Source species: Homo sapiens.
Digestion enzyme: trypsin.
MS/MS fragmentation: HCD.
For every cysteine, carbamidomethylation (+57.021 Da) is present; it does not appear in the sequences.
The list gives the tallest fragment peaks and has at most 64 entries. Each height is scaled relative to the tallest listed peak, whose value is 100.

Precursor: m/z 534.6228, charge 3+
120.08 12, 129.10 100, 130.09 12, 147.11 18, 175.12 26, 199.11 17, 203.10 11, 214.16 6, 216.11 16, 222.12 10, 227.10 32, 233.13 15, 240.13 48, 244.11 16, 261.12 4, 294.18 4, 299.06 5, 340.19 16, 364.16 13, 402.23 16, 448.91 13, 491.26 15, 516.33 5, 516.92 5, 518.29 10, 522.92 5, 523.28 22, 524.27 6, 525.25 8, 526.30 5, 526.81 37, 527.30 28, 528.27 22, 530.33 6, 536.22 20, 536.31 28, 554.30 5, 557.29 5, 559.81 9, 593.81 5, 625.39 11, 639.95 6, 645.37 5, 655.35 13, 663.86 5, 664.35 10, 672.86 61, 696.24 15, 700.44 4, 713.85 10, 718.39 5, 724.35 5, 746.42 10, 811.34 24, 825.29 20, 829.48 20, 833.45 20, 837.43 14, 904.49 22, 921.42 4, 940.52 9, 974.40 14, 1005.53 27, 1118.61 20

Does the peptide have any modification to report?
No reportable modification.

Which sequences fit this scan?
{"EKPELTASTERVNK": "secure, 99%"}

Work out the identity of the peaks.
y1-H2O+ 129.10
y1-NH3+ 130.09
y1+ 147.11
b2-H2O+ 240.13
int PEL 340.19
y12+++ 448.91
y4+ 516.33
y10++ 559.81
y5+ 645.37
y12-H2O++ 663.86
y12-NH3++ 664.35
y12++ 672.86
y6+ 746.42
y7+ 833.45
y8+ 904.49
y9+ 1005.53
y10+ 1118.61